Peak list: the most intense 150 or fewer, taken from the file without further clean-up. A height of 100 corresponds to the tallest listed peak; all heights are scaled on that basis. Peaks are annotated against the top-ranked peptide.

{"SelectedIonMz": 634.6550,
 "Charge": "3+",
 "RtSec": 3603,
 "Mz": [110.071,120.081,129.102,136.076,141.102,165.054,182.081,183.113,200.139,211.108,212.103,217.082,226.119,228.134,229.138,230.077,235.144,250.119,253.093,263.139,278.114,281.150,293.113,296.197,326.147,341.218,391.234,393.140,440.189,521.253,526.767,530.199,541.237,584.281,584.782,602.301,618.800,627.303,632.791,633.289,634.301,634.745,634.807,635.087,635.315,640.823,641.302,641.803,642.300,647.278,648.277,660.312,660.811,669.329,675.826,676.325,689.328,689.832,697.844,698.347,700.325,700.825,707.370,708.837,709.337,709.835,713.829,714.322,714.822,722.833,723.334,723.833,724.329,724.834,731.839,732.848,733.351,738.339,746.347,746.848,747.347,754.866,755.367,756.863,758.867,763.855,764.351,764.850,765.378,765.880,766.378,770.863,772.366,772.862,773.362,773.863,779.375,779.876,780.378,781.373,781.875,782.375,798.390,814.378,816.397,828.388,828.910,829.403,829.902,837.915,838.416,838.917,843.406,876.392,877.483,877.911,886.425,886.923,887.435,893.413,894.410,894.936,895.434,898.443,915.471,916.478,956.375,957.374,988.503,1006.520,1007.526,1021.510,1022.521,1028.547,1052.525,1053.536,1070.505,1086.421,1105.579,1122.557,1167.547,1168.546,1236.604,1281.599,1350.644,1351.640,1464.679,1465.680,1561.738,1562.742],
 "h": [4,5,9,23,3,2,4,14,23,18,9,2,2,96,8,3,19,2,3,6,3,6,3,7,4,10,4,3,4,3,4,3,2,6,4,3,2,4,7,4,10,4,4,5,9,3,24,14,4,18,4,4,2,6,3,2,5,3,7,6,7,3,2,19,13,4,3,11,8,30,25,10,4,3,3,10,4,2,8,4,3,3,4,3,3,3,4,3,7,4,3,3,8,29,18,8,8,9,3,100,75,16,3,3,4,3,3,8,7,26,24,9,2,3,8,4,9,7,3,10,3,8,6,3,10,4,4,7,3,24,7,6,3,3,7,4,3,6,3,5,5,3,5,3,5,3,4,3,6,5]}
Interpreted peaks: 110.071 immonium H, 120.081 immonium F, 136.076 immonium Y, 200.139 a2, 211.108 b2-NH3, 212.103 PN internal, 228.134 b2, 229.138 b2 isotope, 230.077 DN internal, 250.119 NY-CO internal, 253.093 HD internal, 263.139 y2-H2O, 278.114 NY internal, 281.150 y2, 326.147 PNN internal, 341.218 b3, 393.140 DNY internal, 440.189 PNNN internal, 521.253 y13+++, 530.199 HDNY internal, 541.237 PNNNT internal, 618.800 y10++, 647.278 y5, 648.277 y5 isotope, 669.329 PNNNTK internal, 675.826 y11++, 676.325 y11++ isotope, 732.848 y12++, 733.351 y12++ isotope, 746.347 y6, 747.347 y6 isotope, 772.366 y13-H2O++, 772.862 y13-NH3++, 773.362 y13-NH3++ isotope, 773.863 y13-NH3++ 2nd isotope, 781.373 y13++, 781.875 y13++ isotope, 782.375 y13++ 2nd isotope, 828.910 y14-H2O++, 829.403 y14-NH3++, 829.902 y14-NH3++ isotope, 837.915 y14++, 838.416 y14++ isotope, 838.917 y14++ 2nd isotope, 876.392 y7-NH3, 886.425 y15-NH3++, 886.923 y15-NH3++ isotope, 893.413 y7, 894.410 y7 isotope, 894.936 y15++, 895.434 y15++ isotope, 1021.510 y8, 1022.521 y8 isotope, 1122.557 y9, 1236.604 y10, 1350.644 y11, 1351.640 y11 isotope, 1464.679 y12, 1465.680 y12 isotope, 1561.738 y13, 1562.742 y13 isotope
Sequence: INLPNNNTKFVHDNYV
Confidence: 0.99
Next best: -
PTMs: none
Molecular formula: C85H128N24O26
Calculated mass: 1900.9432 Da
Matched intensity: 57%
Bonds covered: 12 of 15
Protein match: Carbamoyl-phosphate synthase [ammonia], mitochondrial (CPS1, P31327)
Residues: 1436-1451
Observed mass: 1900.943 Da

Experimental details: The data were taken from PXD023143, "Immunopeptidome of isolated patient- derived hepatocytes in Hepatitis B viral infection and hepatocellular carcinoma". The sample is from Homo sapiens. Sample details: extract: HLA-I bound peptides (immunoprecipitation). Proteolytic digestion was not part of the sample preparation. The measurements used Orbitrap Fusion Lumos as the mass spectrometer and HCD for fragmentation.